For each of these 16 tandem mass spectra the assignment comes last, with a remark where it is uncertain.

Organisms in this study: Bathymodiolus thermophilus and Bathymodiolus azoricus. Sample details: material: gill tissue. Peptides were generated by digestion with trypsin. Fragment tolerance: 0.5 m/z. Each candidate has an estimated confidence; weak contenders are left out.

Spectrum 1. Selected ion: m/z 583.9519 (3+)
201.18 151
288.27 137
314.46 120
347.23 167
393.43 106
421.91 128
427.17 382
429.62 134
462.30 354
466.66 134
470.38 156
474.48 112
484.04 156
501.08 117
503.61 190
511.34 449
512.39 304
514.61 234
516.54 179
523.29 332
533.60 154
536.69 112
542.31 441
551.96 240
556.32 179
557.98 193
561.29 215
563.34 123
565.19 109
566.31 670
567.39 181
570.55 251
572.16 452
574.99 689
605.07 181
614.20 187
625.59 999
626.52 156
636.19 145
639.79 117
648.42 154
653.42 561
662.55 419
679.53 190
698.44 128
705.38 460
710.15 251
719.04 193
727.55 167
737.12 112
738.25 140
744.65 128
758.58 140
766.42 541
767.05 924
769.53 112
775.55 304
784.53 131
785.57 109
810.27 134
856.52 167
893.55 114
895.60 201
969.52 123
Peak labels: 201.18 = b2 | 347.23 = y3 | 427.17 = y8^2+ or b4 | 462.30 = y4 | 484.04 = y9^2+ | 523.29 = b10^2+ | 542.31 = b5 | 551.96 = b11^2+ | 561.29 = y5 | 605.07 = y12^2+ | 648.42 = y6 | 662.55 = y13^2+ | 705.38 = y7 | 719.04 = y14^2+ | 727.55 = b7 | 766.42 = b8-18 or y15-18^2+ | 775.55 = y15^2+ | 784.53 = b8
Best hit: SILIDGQGNFGSVDGDR
Certainty: confident

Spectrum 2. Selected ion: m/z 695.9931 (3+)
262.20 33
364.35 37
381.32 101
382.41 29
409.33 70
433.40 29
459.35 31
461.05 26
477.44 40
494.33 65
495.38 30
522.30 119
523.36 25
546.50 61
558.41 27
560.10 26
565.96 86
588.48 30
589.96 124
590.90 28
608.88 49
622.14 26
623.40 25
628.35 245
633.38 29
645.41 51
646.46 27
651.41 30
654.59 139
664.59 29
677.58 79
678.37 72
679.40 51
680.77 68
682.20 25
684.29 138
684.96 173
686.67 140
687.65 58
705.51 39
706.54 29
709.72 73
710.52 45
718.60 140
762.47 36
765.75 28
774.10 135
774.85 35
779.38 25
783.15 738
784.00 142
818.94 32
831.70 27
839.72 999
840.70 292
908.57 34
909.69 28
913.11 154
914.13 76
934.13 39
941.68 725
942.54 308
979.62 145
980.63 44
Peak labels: 262.20 = b3 | 409.33 = b4 | 459.35 = y3 | 522.30 = b5 | 523.36 = b5 M+1 | 546.50 = y9^2+ | 558.41 = y4 | 589.96 = y10^2+ | 628.35 = y16^3+ | 651.41 = b6 | 654.59 = y11^2+ | 705.51 = y5 | 718.60 = y12^2+ | 774.10 = y13-18^2+ | 779.38 = b7 | 783.15 = y13^2+ | 839.72 = y14^2+ | 913.11 = y15^2+ | 941.68 = y16^2+
Best hit: GFGFIEQESGDDVFVHFR
Certainty: confident

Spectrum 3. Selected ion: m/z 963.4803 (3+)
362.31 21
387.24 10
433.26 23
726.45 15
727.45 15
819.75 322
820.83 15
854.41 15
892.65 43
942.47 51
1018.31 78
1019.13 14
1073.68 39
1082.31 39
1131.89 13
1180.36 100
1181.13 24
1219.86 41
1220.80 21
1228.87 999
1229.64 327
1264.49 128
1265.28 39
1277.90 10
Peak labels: 362.31 = b3 | 433.26 = b4 | 726.45 = b7 | 819.75 = y23^3+ | 1018.31 = y19^2+ | 1082.31 = y20^2+ | 1180.36 = y22^2+ | 1219.86 = y23-18^2+ | 1228.87 = y23^2+ | 1264.49 = y24^2+
Best hit: VDM[+15.9949]APPVQPTFILADDTGALDDDKVTK
Certainty: fairly confident

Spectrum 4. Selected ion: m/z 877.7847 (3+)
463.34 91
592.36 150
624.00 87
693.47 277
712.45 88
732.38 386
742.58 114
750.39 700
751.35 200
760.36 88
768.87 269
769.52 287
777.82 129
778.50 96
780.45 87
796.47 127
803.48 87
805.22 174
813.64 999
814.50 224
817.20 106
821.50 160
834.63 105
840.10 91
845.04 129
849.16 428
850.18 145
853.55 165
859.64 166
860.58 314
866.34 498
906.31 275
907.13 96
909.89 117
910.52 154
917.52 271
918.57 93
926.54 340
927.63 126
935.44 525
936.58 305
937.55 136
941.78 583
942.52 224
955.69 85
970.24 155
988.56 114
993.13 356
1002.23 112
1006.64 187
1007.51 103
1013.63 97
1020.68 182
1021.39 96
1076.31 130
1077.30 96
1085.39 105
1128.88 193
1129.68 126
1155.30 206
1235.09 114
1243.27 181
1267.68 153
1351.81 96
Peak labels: 463.34 = y5 | 592.36 = y6 | 693.47 = y7 | 732.38 = y16^2+ | 742.58 = b8 | 750.39 = y8 | 751.35 = y8 M+1 | 796.47 = b9-17 | 803.48 = y9-18 | 813.64 = b16^2+ or b9 | 821.50 = y9 | 849.16 = b17^2+ | 853.55 = y18^2+ | 906.31 = b19^2+ | 909.89 = y19^2+ | 917.52 = y11-18 | 918.57 = y11-18 M+1 | 926.54 = b10 | 927.63 = b10 M+1 | 935.44 = y11 | 936.58 = y11 M+1 | 941.78 = b20^2+ | 970.24 = b21^2+ | 988.56 = y12-18 | 1002.23 = y21^2+ | 1006.64 = y12 | 1007.51 = y12 M+1 | 1020.68 = b22^2+ | 1076.31 = b23-18^2+ | 1085.39 = b23^2+ | 1155.30 = b25-18^2+ | 1243.27 = b27^2+ | 1267.68 = b13
Best hit: LGSTGNVLAIQNVTWAAGGAGTESAGTK
Certainty: confident

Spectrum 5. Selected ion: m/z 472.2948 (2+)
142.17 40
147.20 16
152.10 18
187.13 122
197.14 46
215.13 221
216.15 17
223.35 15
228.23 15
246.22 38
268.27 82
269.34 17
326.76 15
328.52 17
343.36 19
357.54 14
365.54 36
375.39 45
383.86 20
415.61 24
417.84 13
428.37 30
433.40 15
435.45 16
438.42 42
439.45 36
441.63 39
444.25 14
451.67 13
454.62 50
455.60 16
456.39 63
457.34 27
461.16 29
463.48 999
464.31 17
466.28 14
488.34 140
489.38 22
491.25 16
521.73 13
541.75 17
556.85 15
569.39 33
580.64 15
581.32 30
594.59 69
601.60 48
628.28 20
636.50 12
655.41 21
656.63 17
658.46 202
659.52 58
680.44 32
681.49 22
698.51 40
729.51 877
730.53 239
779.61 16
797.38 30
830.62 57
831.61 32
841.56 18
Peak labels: 187.13 = a2 | 197.14 = b2-18 | 215.13 = b2 | 246.22 = y2 | 268.27 = b3-18 | 375.39 = y3 | 428.37 = a5 | 438.42 = b5-18 | 456.39 = b5 | 463.48 = precursor-18^2+ | 488.34 = y4 | 489.38 = y4 M+1 | 569.39 = b6 | 601.60 = y5 | 658.46 = y6 | 659.52 = y6 M+1 | 680.44 = b7-18 | 698.51 = b7 | 729.51 = y7 | 730.53 = y7 M+1 | 830.62 = y8 | 831.61 = y8 M+1
Best hit: LTAGLIEVK
Certainty: confident

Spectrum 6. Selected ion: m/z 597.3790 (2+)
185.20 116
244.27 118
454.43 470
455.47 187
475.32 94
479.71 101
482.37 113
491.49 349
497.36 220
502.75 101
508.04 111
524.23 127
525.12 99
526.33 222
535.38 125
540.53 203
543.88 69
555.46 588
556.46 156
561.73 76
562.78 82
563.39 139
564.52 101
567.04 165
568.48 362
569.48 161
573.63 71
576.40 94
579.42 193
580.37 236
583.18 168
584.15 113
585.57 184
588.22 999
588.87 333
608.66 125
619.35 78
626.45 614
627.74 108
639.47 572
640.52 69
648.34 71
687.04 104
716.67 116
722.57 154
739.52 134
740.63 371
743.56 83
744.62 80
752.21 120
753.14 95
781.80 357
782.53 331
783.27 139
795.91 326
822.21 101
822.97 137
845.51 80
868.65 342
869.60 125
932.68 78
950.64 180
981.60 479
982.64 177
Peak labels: 185.20 = a2 | 244.27 = y2 | 454.43 = y4 | 491.49 = y9^2+ | 555.46 = y5 | 556.46 = y5 M+1 | 568.48 = b5 | 569.48 = b5 M+1 | 588.22 = precursor-18^2+ | 626.45 = y6 | 639.47 = b6 | 640.52 = b6 M+1 | 722.57 = b7-18 or y7-17 | 739.52 = y7 | 740.63 = b7 | 868.65 = y8 | 869.60 = y8 M+1 | 932.68 = b9-18 | 950.64 = b9 | 981.60 = y9 | 982.64 = y9 M+1
Best hit: VIIELATPLPK
Certainty: confident

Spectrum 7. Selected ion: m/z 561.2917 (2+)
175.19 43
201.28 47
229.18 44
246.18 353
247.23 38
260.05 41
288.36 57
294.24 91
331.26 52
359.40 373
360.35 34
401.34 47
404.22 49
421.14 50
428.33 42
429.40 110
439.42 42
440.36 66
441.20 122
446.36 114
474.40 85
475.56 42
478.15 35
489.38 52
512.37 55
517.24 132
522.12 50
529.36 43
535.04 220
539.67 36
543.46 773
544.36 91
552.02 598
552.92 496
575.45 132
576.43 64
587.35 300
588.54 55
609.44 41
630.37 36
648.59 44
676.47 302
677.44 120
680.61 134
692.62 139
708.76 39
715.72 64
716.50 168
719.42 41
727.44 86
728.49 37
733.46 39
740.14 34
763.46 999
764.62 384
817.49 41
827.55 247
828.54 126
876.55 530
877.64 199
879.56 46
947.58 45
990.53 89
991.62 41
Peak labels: 175.19 = y1 | 229.18 = b2-17 | 246.18 = b2 | 331.26 = a3 | 359.40 = b3 | 360.35 = b3 M+1 | 428.33 = b4-18 | 446.36 = b4 | 474.40 = y3 | 529.36 = b5-18 | 552.02 = precursor-18^2+ | 575.45 = y4 | 576.43 = y4 M+1 | 630.37 = b6-18 | 676.47 = y5 | 677.44 = y5 M+1 | 763.46 = y6 | 764.62 = y6 M+1 | 817.49 = b7-17 | 876.55 = y7 | 877.64 = y7 M+1 | 947.58 = b8 | 990.53 = y8 | 991.62 = y8 M+1
Best hit: MNISTTWLR
Certainty: confident

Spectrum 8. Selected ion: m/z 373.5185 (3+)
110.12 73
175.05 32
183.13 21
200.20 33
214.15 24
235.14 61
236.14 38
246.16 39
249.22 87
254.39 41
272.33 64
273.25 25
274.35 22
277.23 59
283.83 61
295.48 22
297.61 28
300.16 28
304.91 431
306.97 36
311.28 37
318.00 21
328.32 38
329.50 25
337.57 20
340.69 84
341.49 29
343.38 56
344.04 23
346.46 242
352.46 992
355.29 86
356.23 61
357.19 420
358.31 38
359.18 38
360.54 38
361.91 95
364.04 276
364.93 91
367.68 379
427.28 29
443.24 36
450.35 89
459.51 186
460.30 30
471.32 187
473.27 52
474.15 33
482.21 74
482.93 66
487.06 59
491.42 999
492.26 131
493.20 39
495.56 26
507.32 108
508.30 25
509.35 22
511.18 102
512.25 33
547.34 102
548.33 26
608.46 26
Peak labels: 235.14 = b2 | 304.91 = y5^2+ | 364.04 = b3-18 | 364.93 = b3-18 M+1 | 367.68 = precursor-18^3+ | 450.35 = y3 | 491.42 = y8^2+ | 507.32 = y4 | 508.30 = y4 M+1 | 511.18 = b4 | 512.25 = b4 M+1 | 608.46 = y5
Best hit: HPM[+15.9949]ETGFRK
Certainty: confident

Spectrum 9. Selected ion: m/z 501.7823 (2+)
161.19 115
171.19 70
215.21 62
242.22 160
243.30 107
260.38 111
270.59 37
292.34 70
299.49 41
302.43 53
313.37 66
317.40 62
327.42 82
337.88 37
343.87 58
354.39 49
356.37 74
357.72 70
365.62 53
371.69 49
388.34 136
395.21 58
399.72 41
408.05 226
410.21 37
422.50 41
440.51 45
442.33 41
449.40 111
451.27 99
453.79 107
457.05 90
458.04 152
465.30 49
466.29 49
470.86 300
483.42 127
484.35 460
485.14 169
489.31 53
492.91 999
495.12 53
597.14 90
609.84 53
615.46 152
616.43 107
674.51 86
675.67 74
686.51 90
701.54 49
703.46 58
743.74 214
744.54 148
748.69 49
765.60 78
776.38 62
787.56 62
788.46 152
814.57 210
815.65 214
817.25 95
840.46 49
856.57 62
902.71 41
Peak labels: 161.19 = a2 | 171.19 = b2-18 | 242.22 = b3-18 | 260.38 = y2 or b3 | 317.40 = b4 | 343.87 = y6^2+ | 388.34 = y3 or b5 | 408.05 = y8^2+ | 483.42 = b6-18 | 484.35 = y4-18 | 492.91 = precursor-18^2+ | 615.46 = b7 or y5 | 686.51 = y6 | 743.74 = y7 or b8 | 814.57 = y8 | 856.57 = b9
Best hit: TSAGALNQLK
Certainty: tentative
Alternatives: TSAGAINQIK - tentative
The sequence fits with Ile and with Leu.

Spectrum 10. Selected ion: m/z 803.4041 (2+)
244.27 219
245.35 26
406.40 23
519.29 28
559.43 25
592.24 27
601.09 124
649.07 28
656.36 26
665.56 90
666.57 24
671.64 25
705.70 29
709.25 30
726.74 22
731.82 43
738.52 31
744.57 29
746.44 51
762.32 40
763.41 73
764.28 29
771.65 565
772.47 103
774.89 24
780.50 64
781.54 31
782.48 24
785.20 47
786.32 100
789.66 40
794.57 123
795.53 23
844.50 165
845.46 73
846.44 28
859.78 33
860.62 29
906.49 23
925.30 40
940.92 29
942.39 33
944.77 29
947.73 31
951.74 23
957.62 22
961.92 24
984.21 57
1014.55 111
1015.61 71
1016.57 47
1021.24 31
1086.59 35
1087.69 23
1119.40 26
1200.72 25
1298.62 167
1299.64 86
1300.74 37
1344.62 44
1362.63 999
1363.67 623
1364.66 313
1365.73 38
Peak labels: 244.27 = y2 | 592.24 = b4 | 601.09 = y10^2+ | 665.56 = y11^2+ | 762.32 = b6 | 794.57 = precursor-18^2+ | 844.50 = y7 | 845.46 = y7 M+1 | 957.62 = y8 | 1014.55 = y9 | 1015.61 = y9 M+1 | 1119.40 = b9 | 1200.72 = y10 | 1344.62 = b11-18 | 1362.63 = b11 | 1363.67 = b11 M+1
Best hit: FEEWGLPLM[+15.9949]KDPK
Certainty: confident

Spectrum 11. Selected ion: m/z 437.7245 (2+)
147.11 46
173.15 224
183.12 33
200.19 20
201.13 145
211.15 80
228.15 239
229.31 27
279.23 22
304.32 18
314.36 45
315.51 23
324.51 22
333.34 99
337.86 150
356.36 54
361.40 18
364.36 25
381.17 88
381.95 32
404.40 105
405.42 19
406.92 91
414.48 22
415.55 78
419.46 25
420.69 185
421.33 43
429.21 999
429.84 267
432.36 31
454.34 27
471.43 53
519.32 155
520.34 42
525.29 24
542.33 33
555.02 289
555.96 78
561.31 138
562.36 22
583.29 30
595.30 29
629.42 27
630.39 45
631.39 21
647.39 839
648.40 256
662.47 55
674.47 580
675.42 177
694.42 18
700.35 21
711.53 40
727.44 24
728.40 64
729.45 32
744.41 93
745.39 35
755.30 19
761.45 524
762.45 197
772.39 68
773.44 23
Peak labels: 147.11 = y1 | 200.19 = a2 | 211.15 = b2-17 | 228.15 = b2 | 333.34 = y2 | 356.36 = b3 | 381.17 = y6^2+ | 404.40 = y3 | 405.42 = y3 M+1 | 429.21 = precursor-18^2+ | 454.34 = b4-17 | 471.43 = b4 | 519.32 = y4 | 520.34 = y4 M+1 | 525.29 = b5-17 | 542.33 = b5 | 629.42 = y5-18 | 630.39 = y5-17 | 631.39 = y5-17 M+1 | 647.39 = y5 | 648.40 = y5 M+1 | 728.40 = b6 | 729.45 = b6 M+1 | 744.41 = y6-17 | 745.39 = y6-17 M+1 | 761.45 = y6 | 762.45 = y6 M+1
Best hit: INQDAWK
Certainty: confident

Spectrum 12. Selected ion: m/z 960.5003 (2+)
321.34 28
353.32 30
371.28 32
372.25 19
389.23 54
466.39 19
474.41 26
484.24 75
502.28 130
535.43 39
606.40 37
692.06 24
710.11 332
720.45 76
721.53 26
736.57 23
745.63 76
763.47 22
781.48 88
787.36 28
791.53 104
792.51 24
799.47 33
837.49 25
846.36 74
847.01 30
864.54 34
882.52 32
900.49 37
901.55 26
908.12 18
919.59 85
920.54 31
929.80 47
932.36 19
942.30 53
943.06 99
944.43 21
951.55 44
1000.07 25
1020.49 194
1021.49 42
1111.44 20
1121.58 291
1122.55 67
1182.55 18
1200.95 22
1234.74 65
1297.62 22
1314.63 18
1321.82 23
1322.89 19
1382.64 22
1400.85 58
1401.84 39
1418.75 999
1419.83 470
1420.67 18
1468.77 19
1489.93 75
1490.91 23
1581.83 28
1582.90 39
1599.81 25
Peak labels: 321.34 = y3 | 474.41 = a5 | 484.24 = b5-18 | 502.28 = b5 | 535.43 = y5 | 606.40 = y6 | 710.11 = y14^2+ | 720.45 = y7 | 721.53 = y7 M+1 | 745.63 = y15^2+ | 781.48 = b8-18 | 791.53 = y8 | 792.51 = y8 M+1 | 799.47 = b8 | 882.52 = b9-18 | 900.49 = b9 | 919.59 = y9 | 920.54 = y9 M+1 | 951.55 = precursor-18^2+ | 1020.49 = y10 | 1021.49 = y10 M+1 | 1121.58 = y11 | 1122.55 = y11 M+1 | 1234.74 = y12 | 1297.62 = b13-17 | 1314.63 = b13 | 1321.82 = y13 | 1322.89 = y13 M+1 | 1400.85 = y14-18 | 1418.75 = y14 | 1419.83 = y14 M+1 | 1468.77 = b15-18 | 1489.93 = y15 | 1490.91 = y15 M+1 | 1581.83 = b16-18 | 1582.90 = b16-17 | 1599.81 = b16
Best hit: IDTTAPSLTTQANATLSSK
Certainty: confident

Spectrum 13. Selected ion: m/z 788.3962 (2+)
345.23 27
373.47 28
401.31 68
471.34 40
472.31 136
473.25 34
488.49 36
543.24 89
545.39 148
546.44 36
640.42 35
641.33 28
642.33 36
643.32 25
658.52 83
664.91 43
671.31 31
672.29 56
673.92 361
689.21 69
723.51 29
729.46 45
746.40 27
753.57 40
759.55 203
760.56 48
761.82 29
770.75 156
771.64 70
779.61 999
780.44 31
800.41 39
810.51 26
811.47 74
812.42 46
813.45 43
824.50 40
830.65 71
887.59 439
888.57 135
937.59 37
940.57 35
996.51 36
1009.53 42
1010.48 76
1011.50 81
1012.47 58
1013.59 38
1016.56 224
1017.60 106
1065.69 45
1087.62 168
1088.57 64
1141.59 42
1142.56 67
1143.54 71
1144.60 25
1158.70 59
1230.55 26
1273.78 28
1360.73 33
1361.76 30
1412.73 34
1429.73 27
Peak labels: 373.47 = y3 | 401.31 = b4-17 | 472.31 = b5-17 | 473.25 = b5-17 M+1 | 488.49 = y4 | 543.24 = b6-17 | 545.39 = y5 | 546.44 = y5 M+1 | 640.42 = y6-18 | 658.52 = y6 | 671.31 = b7-18 | 672.29 = b7-17 | 689.21 = b7 | 746.40 = b8 | 759.55 = y7 | 760.56 = y7 M+1 | 779.61 = precursor-18^2+ | 800.41 = b9-17 | 830.65 = y8 | 887.59 = y9 | 888.57 = y9 M+1 | 1016.56 = y10 | 1017.60 = y10 M+1 | 1087.62 = y11 | 1088.57 = b12 | 1141.59 = y12-17 | 1158.70 = y12 | 1273.78 = y13 | 1360.73 = y14 | 1361.76 = y14 M+1 | 1412.73 = b15-17
Best hit: QSSDAAEGATLGDLLK
Certainty: confident

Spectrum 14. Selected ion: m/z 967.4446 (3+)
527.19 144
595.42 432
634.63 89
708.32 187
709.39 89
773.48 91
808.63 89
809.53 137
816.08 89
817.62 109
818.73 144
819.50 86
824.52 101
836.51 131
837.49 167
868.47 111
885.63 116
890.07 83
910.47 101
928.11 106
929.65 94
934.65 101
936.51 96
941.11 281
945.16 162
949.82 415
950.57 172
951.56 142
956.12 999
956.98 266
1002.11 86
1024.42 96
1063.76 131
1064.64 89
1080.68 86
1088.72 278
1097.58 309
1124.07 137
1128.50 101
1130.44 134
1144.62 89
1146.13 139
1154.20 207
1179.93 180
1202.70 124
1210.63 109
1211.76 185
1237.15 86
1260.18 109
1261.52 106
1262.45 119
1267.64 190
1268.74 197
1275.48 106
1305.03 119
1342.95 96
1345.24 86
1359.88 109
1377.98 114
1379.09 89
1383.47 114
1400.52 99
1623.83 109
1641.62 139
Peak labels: 595.42 = y5 | 634.63 = y11^2+ | 708.32 = y6 | 709.39 = y6 M+1 | 773.48 = b7 | 808.63 = b14-18^2+ | 817.62 = b14^2+ | 836.51 = y7 | 949.82 = y8 | 1128.50 = y19^2+ | 1144.62 = b20-18^2+ | 1210.63 = y10 | 1267.64 = y11 | 1268.74 = b22^2+ | 1377.98 = b24^2+ or y24-18^2+
Best hit: QSTQVTKEETQEEDGNM[+15.9949]IQIDDFAK
Certainty: confident

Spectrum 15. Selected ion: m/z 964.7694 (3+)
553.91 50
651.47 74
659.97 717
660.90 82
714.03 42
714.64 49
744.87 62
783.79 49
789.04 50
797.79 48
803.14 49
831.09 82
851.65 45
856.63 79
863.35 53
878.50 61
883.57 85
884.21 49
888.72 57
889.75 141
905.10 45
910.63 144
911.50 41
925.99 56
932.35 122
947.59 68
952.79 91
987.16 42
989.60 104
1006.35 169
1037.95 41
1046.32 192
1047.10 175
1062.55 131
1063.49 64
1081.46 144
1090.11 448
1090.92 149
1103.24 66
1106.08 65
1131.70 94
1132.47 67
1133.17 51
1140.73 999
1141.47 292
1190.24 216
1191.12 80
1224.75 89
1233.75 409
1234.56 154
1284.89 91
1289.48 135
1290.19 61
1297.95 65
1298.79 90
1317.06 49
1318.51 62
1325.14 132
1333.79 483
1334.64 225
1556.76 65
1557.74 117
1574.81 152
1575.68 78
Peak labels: 553.91 = y10^2+ | 659.97 = y12^2+ or y19^3+ | 744.87 = y14^2+ | 831.09 = y16^2+ | 863.35 = y8 | 888.72 = y17^2+ | 889.75 = y26^3+ | 932.35 = y18^2+ | 989.60 = y19^2+ | 1046.32 = y20^2+ | 1090.11 = y21^2+ | 1131.70 = y22-18^2+ | 1140.73 = y22^2+ | 1190.24 = y23^2+ | 1233.75 = y24^2+ | 1289.48 = b13 | 1318.51 = y12 | 1333.79 = y26^2+ | 1556.76 = b16-18 | 1574.81 = b16 | 1575.68 = b16 M+1
Best hit: LIAESVTSNDSDGDGIPDDKDTSNANNK
Certainty: confident

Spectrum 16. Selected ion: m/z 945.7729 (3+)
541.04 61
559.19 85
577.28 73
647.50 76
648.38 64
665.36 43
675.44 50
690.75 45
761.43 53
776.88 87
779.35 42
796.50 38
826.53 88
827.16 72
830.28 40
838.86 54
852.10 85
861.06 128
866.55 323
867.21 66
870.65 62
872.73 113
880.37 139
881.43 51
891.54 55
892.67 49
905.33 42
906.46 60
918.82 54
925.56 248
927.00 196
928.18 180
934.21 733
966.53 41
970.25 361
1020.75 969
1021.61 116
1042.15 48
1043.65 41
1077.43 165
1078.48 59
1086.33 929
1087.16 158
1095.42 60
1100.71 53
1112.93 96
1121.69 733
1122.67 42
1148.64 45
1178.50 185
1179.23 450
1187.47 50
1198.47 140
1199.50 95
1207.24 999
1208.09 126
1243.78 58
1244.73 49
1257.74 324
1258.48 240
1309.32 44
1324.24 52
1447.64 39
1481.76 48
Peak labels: 577.28 = b6-17 | 665.36 = b7 | 675.44 = y6 | 776.88 = y14^2+ | 779.35 = b8-17 | 796.50 = b8 | 826.53 = y15^2+ | 861.06 = y16-18^2+ | 872.73 = y25^3+ | 880.37 = b9-17 or b18^2+ | 891.54 = y8 | 970.25 = y18^2+ | 1020.75 = y19^2+ | 1077.43 = y9 | 1078.48 = y9 M+1 | 1086.33 = y20^2+ | 1112.93 = y21-18^2+ or y21-17^2+ | 1121.69 = y21^2+ | 1178.50 = y22^2+ | 1198.47 = y23-18^2+ or y23-17^2+ | 1207.24 = y23^2+ | 1257.74 = y24^2+ | 1481.76 = y13
Best hit: YGTTGNAMTSLSVATSESWTDKNTGQK
Certainty: confident